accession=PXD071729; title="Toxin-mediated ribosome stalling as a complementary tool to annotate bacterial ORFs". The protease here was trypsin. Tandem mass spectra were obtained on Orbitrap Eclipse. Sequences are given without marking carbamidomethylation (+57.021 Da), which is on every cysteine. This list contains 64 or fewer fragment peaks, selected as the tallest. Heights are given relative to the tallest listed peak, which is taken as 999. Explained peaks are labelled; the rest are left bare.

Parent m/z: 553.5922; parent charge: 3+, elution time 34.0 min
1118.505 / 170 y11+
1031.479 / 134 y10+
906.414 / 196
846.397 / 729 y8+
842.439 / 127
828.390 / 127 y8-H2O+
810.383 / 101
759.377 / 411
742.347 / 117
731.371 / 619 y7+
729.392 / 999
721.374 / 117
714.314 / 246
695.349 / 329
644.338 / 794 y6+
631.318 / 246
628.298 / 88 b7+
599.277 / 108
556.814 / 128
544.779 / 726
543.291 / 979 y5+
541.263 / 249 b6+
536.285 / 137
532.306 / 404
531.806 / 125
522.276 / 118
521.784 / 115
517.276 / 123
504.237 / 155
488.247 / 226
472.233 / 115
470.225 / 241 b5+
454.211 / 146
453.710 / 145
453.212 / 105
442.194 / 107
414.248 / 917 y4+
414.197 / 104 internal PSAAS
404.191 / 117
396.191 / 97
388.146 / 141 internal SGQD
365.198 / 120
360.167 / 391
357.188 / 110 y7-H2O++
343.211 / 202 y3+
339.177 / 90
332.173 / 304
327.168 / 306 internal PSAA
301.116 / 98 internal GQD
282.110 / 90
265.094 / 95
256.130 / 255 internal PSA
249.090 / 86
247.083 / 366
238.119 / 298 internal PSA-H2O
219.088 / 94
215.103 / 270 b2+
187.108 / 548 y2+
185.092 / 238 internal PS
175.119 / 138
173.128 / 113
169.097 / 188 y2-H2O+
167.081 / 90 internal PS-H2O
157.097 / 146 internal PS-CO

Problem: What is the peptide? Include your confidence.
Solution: VDPSAASGQDSTEARPA
Estimated probability: 0.99
Probably co-isolated: VTM[+15.9949]QNLNDR (2+, m/z 553.77): y1+ 175.119, y3+ 404.191, y4+ 517.276, y5+ 631.318, y6+ 759.377, y7+ 906.414